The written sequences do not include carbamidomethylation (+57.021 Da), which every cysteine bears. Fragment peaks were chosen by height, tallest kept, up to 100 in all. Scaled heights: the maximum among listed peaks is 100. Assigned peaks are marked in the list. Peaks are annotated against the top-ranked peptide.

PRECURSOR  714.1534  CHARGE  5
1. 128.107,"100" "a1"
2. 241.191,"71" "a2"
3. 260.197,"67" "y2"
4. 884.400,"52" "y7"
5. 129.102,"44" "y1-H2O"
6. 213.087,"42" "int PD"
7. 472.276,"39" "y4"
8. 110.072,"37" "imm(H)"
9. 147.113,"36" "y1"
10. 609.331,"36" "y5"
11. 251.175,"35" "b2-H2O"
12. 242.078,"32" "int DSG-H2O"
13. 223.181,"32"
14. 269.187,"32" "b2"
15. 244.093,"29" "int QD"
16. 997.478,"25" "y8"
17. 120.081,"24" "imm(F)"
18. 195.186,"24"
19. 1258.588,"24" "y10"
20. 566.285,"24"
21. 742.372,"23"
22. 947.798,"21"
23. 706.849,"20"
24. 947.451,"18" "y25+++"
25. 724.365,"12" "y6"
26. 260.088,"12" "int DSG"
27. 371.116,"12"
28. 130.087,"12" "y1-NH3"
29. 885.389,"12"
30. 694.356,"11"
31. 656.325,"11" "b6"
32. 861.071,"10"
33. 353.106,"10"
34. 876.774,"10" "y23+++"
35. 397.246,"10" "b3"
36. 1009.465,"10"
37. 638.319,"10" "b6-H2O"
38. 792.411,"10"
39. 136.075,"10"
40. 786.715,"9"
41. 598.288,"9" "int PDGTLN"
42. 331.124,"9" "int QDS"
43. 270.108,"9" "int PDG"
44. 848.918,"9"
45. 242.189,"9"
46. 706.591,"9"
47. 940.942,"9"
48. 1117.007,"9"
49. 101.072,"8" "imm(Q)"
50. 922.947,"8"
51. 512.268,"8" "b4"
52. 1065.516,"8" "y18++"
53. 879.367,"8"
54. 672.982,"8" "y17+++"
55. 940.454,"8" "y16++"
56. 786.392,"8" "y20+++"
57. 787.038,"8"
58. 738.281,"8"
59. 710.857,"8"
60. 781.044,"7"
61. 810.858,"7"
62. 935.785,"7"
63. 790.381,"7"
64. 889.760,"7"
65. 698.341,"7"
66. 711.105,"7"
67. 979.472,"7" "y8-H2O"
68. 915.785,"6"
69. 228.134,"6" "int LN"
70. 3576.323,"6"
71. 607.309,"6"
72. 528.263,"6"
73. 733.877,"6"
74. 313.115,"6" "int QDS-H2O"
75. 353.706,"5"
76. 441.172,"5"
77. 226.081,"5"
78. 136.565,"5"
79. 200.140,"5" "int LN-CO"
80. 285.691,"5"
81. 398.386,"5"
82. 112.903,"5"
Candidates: {"(ac)-LLQDSGAPDGTLNIIHGQHEAVNFICDHPDIK": "85%", "anything else": "15%"}
PTMs: acetylation on the N-terminus
Error: +1.3 ppm
Bond coverage: 18 of 31
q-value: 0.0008
From protein: Methylmalonate-semialdehyde/malonate-semialdehyde dehydrogenase [acylating], mitochondrial (ALDH6A1, Q02252)
Taxon: Homo sapiens
Order not shown by the fragments: L1-L2, S5-G6, P8-D9, G10-L12, N13-I14, G17-V22, N23-F24, P29-D30

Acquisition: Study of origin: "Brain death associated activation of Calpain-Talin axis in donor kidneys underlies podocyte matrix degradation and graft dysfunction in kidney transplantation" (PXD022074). Sample: Homo sapiens. Biopsies homogenised in RIPA with inhibitors; pools of five per outcome separated by SDS-PAGE, lanes cut into horizontal slices, in-gel reduction, alkylation and trypsin digestion; nano-UHPLC-MS/MS on Q Exactive HF, label-free. Sample details: run type: fraction series; material: kidney cortex biopsy, pooled; fraction: gel slice 13. Digestion: trypsin. Instrument of acquisition: Q Exactive HF.